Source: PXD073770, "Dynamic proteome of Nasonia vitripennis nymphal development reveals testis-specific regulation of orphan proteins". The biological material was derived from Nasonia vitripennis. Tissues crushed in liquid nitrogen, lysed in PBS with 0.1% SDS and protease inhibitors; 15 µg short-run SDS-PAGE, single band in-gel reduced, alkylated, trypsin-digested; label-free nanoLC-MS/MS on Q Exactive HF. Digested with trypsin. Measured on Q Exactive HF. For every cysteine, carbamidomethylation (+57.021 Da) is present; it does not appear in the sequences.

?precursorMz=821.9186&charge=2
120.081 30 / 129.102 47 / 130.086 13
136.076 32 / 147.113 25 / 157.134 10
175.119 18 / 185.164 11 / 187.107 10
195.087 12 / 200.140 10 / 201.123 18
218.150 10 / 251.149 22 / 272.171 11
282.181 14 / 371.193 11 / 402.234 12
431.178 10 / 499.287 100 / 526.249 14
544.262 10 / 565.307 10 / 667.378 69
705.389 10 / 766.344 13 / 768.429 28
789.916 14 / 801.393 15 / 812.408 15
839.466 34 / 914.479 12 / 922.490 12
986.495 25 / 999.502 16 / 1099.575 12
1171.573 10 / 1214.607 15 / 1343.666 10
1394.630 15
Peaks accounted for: 499.29 (y5), 667.38 (y7), 129.10 (y1-H2O), 839.47 (y9), 768.43 (y8), 147.11 (y1), 986.50 (y10), 201.12 (b2), 1214.61 (y12), 526.25 (b5-H2O), 282.18 (b3-H2O), 130.09 (y1-NH3), 1099.58 (y11), 402.23 (y4), 218.15 (y2), 544.26 (b5), 1343.67 (y13), 187.11 (int. SV), 431.18 (int. SVED), 200.14 (y2-H2O)
Candidate sequences: {"ISVEDLM(ox)ATPAPPSAK": 0.99}
Mods: oxidation on M7
Molecular formula: C71H119N17O25S
Calculated monoisotopic mass: 1641.8284 Da
Error: -3.5 ppm
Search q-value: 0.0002
Neutral mass: 1641.823 Da
Order not fixed by the main ion series: I1-S2, P10-A11, P13-S14